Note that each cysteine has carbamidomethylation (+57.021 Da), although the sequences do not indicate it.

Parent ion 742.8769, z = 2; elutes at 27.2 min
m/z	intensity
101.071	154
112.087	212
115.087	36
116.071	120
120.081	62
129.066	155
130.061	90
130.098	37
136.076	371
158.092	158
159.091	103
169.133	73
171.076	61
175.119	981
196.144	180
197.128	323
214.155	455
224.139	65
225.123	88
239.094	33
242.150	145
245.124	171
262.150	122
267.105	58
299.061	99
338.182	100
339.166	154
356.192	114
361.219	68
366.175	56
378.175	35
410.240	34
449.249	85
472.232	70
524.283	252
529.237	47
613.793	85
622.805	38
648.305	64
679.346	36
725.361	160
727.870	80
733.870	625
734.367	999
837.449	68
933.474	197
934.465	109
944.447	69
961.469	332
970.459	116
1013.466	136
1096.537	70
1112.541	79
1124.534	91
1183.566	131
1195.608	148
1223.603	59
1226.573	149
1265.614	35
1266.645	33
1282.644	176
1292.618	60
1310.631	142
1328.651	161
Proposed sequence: unknown
Neutral mass: 1483.739 Da

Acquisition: The sample material stems from Homo sapiens. Sample conditions: material: Dupuytren's nodule explant tissue; clinical group: Dupuytren's disease. Protein digestion was performed with trypsin. Data acquired on Q Exactive.